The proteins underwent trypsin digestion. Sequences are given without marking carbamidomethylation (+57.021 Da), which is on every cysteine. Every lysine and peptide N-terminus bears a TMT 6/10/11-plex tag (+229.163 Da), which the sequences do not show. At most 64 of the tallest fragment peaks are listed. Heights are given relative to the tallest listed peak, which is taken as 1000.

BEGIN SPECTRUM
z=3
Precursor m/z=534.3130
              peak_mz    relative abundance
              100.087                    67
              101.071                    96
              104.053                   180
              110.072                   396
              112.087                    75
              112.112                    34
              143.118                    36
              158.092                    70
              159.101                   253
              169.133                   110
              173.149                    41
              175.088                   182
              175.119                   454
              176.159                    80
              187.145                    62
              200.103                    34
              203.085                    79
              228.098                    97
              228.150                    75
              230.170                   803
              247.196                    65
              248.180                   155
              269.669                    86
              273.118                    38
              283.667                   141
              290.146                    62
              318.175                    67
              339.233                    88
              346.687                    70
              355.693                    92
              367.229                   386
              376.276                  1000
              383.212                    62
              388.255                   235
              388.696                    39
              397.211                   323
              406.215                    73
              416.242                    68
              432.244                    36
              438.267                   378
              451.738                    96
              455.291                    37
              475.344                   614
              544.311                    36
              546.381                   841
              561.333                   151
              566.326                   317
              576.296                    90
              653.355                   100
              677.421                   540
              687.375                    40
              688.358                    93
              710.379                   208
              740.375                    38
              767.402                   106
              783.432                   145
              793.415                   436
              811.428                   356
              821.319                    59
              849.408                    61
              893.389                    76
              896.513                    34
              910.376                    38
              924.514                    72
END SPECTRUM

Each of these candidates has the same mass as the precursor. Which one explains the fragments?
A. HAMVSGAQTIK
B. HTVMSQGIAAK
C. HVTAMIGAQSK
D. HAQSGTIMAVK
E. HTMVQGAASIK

Choice D (HAQSGTIMAVK).

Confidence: 0.99
Marked peaks: 376.276 is y1; 546.381 is y3; 230.170 is tag ion; 475.344 is y2; 677.421 is y4; 793.415 is b6-H2O; 110.072 is H immonium; 367.229 is b1; 438.267 is b2; 811.428 is b6; 397.211 is b6-H2O 2+; 566.326 is b3; 710.379 is b5; 104.053 is M immonium; 783.432 is a6; 283.667 is b3 2+; 653.355 is b4; 101.071 is Q immonium; 355.693 is b5 2+; 339.233 is a1; 203.085 is internal-MA; 406.215 is b6 2+; 924.514 is b7; 346.687 is b5-H2O 2+; 318.175 is b4-H2O 2+; 273.118 is internal-QSG; 896.513 is a7; 200.103 is internal-AQ